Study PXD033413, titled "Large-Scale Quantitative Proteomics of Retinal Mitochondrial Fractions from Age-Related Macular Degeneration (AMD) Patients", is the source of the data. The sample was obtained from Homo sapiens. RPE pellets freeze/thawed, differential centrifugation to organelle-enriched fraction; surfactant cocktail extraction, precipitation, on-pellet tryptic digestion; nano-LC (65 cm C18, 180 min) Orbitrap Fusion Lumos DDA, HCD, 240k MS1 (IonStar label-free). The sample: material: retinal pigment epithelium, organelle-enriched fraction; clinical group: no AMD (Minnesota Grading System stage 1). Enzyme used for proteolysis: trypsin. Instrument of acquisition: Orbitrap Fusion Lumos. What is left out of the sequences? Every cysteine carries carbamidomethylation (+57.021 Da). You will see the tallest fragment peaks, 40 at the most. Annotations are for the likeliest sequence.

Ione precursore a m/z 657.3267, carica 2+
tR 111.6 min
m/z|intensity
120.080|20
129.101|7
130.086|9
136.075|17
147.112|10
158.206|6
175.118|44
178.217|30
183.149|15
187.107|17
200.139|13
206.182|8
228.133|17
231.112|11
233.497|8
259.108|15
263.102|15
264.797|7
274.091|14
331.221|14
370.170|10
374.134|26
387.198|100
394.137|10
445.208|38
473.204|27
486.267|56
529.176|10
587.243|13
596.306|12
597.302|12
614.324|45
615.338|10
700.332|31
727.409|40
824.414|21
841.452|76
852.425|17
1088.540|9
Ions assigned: 175.12 (y1 +R), 387.20 (y3 +PD), 486.27 (y4 +V), 614.32 (y5 +Q), 727.41 (y6 +L), 841.45 (y7 +N), 259.11 (b2 +[Gln->pyro-Glu]-QF), 374.13 (b3 +D), 473.20 (b4 +V), 587.24 (b5 +N), 700.33 (b6 +L), 370.17 (y3-NH3), 597.30 (y5-NH3), 231.11 (a2), 445.21 (a4), 200.14 (int. NL-CO), 228.13 (int. NL), 263.10 (int. FD), 120.08 (F immonium)
Peptide call: [Gln->pyro-Glu]-QFDVNLQVPDR
Certainty: 99%
Modifications: cyclisation to pyroglutamate on the N-terminus
Calculated monoisotopic mass: 1312.6412 Da
Intensity explained: 71%
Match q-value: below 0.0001
Species: Homo sapiens
Observed mass: 1312.639 Da
Order not fixed by the main ion series: Q1-F2, P9-D10